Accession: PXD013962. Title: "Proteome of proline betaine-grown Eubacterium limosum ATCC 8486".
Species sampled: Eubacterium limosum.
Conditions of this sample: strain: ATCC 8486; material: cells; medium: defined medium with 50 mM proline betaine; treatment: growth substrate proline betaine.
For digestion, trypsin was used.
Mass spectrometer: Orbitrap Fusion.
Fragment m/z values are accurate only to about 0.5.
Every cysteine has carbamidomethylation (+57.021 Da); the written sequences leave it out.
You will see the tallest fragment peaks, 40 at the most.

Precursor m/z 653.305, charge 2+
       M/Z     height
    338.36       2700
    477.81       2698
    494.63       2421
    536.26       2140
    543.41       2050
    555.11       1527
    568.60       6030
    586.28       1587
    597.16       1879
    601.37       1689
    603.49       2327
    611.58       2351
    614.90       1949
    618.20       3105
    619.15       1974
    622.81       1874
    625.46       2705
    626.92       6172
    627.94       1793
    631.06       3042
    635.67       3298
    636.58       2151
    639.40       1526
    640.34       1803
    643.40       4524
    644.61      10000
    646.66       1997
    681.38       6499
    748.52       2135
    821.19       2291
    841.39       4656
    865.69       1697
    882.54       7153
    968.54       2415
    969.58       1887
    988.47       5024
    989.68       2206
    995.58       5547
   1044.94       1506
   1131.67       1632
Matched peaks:
338.36 y2 +YR
681.38 y6
841.39 y7 +C
988.47 y8 +F
568.60 y9++ +F
968.54 b9
1131.67 b10 +Y
644.61 precursor-H2O++
969.58 b9 13C
Rank 1: GLFFCGTNAYR (confidence 0.99)
Molecular formula: C59H84N16O16S
Calculated monoisotopic mass: 1304.5972 Da
Matched intensity: 33%
Bond coverage: 6 of 10
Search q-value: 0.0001
Neutral mass: 1304.595 Da
Stretches of unproven order: G1-L2, G6-A9